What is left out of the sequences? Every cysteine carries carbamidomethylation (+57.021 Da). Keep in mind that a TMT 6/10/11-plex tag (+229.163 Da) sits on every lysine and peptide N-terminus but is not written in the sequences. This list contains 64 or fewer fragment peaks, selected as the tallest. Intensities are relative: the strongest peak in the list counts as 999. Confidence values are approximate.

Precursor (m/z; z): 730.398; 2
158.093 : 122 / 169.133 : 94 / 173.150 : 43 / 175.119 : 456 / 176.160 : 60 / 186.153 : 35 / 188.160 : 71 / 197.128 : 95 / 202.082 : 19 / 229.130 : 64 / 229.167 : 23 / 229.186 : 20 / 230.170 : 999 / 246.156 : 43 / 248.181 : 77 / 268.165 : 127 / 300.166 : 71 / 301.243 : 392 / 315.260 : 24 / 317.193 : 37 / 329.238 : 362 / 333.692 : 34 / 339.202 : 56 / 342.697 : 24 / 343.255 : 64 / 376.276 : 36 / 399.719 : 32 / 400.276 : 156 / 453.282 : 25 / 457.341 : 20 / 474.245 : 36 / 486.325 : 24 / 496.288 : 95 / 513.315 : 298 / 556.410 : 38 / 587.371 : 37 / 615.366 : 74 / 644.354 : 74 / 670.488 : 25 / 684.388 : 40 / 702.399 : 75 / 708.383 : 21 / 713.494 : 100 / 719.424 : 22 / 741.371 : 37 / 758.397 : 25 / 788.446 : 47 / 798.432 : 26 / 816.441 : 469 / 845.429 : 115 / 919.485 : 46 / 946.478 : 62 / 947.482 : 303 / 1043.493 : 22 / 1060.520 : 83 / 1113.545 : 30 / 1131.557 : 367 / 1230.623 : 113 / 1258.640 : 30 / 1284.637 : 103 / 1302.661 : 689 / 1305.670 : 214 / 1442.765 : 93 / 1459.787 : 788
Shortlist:
#1 VANTSNMPVAAR (99%)
Formula: C58[13C]4H107N18[15N]O19S
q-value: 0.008
Precursor neutral mass: 1458.781 Da
Cleavage: one end was not made by the enzyme
What each peak is: tag ion (230.17), prec (1459.79), b6 (816.44), y1 (175.12), a1 (301.24), y11 (1131.56), b1 (329.24), b7 (947.48), y5 (513.32), b2 (400.28), internal-PVA (268.17), y1-NH3 (158.09), y8 (845.43), internal-PV (197.13), y5-NH3 (496.29), internal-PV-CO (169.13), y10 (1060.52), b5 (702.40), y6 (644.35), b4 (615.37), y3-NH3 (300.17), y2-NH3 (229.13), y9 (946.48), internal-PVAA (339.20), a6 (788.45), a7 (919.49), y2 (246.16), b5-H2O (684.39), y7-NH3 (741.37), y3 (317.19), a4 (587.37), y11-H2O (1113.55), b6-H2O (798.43), y7 (758.40), a3 (486.33), y10-NH3 (1043.49), internal-SN (202.08)

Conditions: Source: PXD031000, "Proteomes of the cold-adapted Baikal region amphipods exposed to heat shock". Proteolytic enzyme: trypsin. The data come from Q Exactive. Fragment peaks have been charge-reduced to 1+ wherever their charge could be determined.